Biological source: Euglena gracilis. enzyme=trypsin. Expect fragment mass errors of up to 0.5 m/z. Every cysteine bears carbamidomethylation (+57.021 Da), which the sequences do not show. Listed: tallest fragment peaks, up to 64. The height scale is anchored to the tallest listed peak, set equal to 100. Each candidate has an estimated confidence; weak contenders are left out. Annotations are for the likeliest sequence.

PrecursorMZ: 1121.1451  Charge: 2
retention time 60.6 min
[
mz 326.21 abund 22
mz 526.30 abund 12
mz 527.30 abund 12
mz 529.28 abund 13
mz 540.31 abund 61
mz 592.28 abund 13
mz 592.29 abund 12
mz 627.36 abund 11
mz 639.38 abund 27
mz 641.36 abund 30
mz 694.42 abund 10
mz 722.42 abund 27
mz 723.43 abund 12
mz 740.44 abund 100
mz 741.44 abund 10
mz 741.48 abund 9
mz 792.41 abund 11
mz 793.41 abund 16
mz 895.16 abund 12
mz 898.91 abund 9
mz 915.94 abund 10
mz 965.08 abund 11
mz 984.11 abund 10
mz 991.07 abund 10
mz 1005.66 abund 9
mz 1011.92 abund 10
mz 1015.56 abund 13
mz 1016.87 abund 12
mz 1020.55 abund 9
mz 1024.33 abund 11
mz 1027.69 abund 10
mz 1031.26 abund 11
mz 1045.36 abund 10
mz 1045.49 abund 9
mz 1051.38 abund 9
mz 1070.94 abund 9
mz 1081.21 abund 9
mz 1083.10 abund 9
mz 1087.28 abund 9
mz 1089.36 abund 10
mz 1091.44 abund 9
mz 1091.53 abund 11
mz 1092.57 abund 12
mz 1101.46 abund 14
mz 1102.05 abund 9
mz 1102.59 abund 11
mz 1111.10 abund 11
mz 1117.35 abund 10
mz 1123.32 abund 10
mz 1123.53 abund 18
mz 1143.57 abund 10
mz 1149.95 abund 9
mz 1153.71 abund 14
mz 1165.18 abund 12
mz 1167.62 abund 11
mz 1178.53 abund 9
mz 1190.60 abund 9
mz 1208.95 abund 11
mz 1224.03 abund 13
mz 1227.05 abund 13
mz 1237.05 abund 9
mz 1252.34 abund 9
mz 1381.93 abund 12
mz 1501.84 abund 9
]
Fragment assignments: 592.28 y6 | 792.41 y8 | 1091.53 y11 | 1501.84 y15 | 326.21 b3 | 540.31 b5 | 639.38 b6 | 740.44 b7 | 722.42 b7-H2O | 723.43 b7-H2O isotope | 741.44 b7 isotope
Possible identities:
#1 VLLVDVTPLSLGIETVGGVMTK: fairly high, 90%
PTMs: none
Matched intensity: 34%
Backbone bonds with an ion: 7 of 21
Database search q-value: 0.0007
From protein: Heat shock 70 kDa protein (HSPA-5, A0AA51YE97)
Protein positions: 414-435
Measured neutral mass: 2240.276 Da
Order not shown by the fragments: V1-L3, V4-D5, P8-L11, G12-E14, T15-V16, G17-K22